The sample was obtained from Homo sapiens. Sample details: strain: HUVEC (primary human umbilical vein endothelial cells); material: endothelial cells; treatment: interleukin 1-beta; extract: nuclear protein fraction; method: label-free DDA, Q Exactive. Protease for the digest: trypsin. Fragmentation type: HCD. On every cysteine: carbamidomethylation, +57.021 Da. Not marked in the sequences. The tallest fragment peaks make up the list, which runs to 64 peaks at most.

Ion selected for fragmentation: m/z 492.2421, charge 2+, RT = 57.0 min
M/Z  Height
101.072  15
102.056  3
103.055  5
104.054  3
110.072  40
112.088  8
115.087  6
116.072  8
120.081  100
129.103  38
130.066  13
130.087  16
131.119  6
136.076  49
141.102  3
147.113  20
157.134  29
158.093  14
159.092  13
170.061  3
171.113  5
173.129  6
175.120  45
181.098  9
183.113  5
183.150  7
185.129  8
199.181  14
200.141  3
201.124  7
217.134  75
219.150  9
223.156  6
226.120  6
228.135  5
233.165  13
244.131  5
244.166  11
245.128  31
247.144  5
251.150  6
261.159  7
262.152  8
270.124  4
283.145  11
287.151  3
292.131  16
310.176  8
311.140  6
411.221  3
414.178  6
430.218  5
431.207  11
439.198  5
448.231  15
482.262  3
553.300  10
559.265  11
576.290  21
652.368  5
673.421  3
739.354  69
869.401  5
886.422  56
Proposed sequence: PFYQWSR
Conf.: secure
PTMs: none | Elemental formula: C48H62N12O11 | Calculated mass: 982.4661 Da | Error: +3.6 ppm | Taxon: Homo sapiens | Precursor neutral mass: 982.470 Da
Fragment matches: y1 = 175.120, y2 = 262.152, y3 = 448.231, y4 = 576.290, y5 = 739.354, y6 = 886.422, b2 = 245.128, y1-NH3 = 158.093, y3-H2O = 430.218, y3-NH3 = 431.207, y4-NH3 = 559.265, y6-NH3 = 869.401, a2 = 217.134, FY-CO internal = 283.145, YQ internal = 292.131, FY internal = 311.140, FYQ internal = 439.198, immonium Q = 101.072, immonium R-NH3 = 112.088, immonium F = 120.081, immonium Y = 136.076, immonium W = 159.092